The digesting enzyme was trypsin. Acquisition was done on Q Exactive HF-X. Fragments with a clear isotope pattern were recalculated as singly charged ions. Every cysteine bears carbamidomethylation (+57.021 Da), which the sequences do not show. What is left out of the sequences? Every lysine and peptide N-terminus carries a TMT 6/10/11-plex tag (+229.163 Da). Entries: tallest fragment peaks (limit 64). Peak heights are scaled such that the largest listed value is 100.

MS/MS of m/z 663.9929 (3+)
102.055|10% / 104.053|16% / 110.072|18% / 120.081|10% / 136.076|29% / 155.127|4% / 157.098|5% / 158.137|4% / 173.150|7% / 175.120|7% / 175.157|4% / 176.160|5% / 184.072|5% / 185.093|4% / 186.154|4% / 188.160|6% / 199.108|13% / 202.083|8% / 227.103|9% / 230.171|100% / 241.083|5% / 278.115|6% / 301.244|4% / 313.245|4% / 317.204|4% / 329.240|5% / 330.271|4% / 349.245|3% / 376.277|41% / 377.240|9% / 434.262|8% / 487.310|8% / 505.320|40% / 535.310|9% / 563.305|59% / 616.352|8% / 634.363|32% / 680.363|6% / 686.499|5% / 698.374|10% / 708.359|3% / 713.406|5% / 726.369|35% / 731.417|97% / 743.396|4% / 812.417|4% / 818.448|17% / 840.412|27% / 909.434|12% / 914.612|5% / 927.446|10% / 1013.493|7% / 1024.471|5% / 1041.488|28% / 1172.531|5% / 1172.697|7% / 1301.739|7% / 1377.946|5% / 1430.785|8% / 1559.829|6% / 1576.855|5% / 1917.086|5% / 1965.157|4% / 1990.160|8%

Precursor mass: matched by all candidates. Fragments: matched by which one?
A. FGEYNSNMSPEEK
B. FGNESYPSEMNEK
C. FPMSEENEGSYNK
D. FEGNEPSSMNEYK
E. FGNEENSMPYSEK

Best fit: A
Matched b and y ions: 13 for A, 5 for B, 2 for C, 3 for D and 4 for E.

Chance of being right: 99%
Peak annotations: 376.277 = y1; 505.320 = y2; 634.363 = y3; 731.417 = y4; 818.448 = y5; 377.240 = b1; 434.262 = b2; 563.305 = b3; 726.369 = b4; 840.412 = b5; 927.446 = b6; 1041.488 = b7; 1172.531 = b8; 487.310 = y2-H2O; 616.352 = y3-H2O; 713.406 = y4-H2O; 708.359 = b4-H2O; 909.434 = b6-H2O; 1024.471 = b7-NH3; 349.245 = a1; 535.310 = a3; 698.374 = a4; 812.417 = a5; 1013.493 = a7; 157.098 = int. SP-CO; 184.072 = int. NS-H2O; 185.093 = int. SP; 199.108 = int. PE-CO; 202.083 = int. NS; 227.103 = int. PE; 278.115 = int. YN; 102.055 = immonium E; 104.053 = immonium M; 120.081 = immonium F; 136.076 = immonium Y; 230.171 = cleaved tag